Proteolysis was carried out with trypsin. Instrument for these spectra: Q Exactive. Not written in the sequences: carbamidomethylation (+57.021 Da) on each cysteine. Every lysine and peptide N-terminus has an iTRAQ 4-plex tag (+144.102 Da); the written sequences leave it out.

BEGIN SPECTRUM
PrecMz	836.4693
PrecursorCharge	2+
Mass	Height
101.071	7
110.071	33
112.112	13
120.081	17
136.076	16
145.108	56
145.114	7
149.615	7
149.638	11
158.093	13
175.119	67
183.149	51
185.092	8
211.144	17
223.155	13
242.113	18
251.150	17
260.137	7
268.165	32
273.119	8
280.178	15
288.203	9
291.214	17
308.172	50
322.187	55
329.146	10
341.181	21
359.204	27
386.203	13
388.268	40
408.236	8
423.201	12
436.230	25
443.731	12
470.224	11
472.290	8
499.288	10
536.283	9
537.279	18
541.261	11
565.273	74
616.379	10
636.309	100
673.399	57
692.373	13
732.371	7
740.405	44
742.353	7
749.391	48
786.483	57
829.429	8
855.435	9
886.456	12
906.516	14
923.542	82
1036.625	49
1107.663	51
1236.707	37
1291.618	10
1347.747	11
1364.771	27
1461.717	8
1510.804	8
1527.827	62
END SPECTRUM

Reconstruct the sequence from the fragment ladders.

Precursor record: m/z 836.4693 | charge 2+ | neutral mass 1670.924 Da.

y series, C-terminal residue first, counted from water plus a proton (19.018):
y1 175.119: +156.101 = R
y2 288.203: +113.084 = L/I
y ion 616.379: +328.176 = a stretch of undetermined residues
y ion 673.399: +57.020 = G
y ion 786.483: +113.084 = L/I
y ion 923.542: +137.059 = H
y ion 1036.625: +113.083 = L/I
y ion 1107.663: +71.038 = A
y ion 1236.707: +129.044 = E
y ion 1364.771: +128.064 = Q
From the last y ion up to MH+: 307.16 = Y with the terminal +144.10

The b ions, taken from the N-terminus, build up from a proton (1.007):
b1 308.172: +307.165 = Y with the terminal +144.10
b2 436.230: +128.058 = Q
b3 565.273: +129.043 = E
b4 636.309: +71.036 = A
b5 749.391: +113.082 = L/I
b6 886.456: +137.065 = H

These steps get as far as YQEALHLG<328.176>LR, leaving the gaps open. I and L are not distinguished.

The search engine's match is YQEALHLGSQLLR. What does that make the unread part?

Gap 328.176 -> SQL (328.175)
The peptide's calculated mass is 1670.923 Da.

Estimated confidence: 0.99
What each peak is:
101.07	imm(Q)
110.07	imm(H)
136.08	imm(Y)
145.11	tag ion
158.09	y1-NH3
175.12	y1
223.16	internal LH-CO
251.15	internal LH
273.12	internal GSQ
280.18	a1
288.20	y2
308.17	b1
322.19	internal ALH
329.15	internal QEA
386.20	internal LGSQ
408.24	a2
436.23	b2
443.73	b6^2
537.28	a3
565.27	b3
616.38	y5
636.31	b4
673.40	y6
732.37	b5-NH3
740.41	b12-H2O^2
749.39	b5
786.48	y7
886.46	b6
906.52	y8-NH3
923.54	y8
1036.63	y9
1107.66	y10
1236.71	y11
1347.75	y12-NH3
1364.77	y12